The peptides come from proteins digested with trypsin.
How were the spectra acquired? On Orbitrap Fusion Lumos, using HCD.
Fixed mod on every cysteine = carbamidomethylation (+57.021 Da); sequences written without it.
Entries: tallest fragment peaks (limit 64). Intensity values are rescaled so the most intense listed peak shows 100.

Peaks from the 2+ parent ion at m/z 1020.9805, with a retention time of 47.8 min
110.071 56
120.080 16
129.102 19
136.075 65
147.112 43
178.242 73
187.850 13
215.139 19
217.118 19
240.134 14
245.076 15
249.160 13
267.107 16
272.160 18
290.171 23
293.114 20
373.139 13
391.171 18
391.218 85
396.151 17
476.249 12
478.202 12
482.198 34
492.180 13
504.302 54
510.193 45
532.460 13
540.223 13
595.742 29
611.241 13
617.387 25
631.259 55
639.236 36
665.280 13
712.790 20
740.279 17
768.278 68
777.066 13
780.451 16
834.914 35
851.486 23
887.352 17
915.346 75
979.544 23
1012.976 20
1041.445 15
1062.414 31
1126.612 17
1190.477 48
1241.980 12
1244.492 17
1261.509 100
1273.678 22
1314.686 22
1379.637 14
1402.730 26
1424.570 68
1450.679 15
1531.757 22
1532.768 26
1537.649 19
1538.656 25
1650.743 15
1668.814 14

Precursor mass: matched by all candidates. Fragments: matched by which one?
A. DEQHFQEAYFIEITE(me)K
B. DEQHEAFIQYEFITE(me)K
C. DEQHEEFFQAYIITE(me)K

C fits best. How many b and y ions match? 12 for A, 14 for B and 28 for C.

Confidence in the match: 90%
Ion assignments:
y1: 147.11
y2: 290.17
y3: 391.22
y4: 504.30
y5: 617.39
y6: 780.45
y7: 851.49
y8: 979.54
y9: 1126.61
y10: 1273.68
y11: 1402.73
y12: 1531.76
y13: 1668.81
y13²⁺: 834.91
b2: 245.08
b4: 510.19
b5: 639.24
b6: 768.28
b7: 915.35
b8: 1062.41
b9: 1190.48
b9²⁺: 595.74
b10: 1261.51
b10²⁺: 631.26
b11: 1424.57
b11²⁺: 712.79
b12: 1537.65
b13: 1650.74
y1-H2O: 129.10
y2-H2O: 272.16
b4-H2O: 492.18
b10-NH3: 1244.49
a4: 482.20
a5: 611.24
a6: 740.28
a7: 887.35
internal-IT: 215.14
internal-HE: 267.11
internal-HEE: 396.15
internal-QAYI: 476.25
H immonium: 110.07
F immonium: 120.08
Y immonium: 136.08
y12 iso1: 1532.77
b12 iso1: 1538.66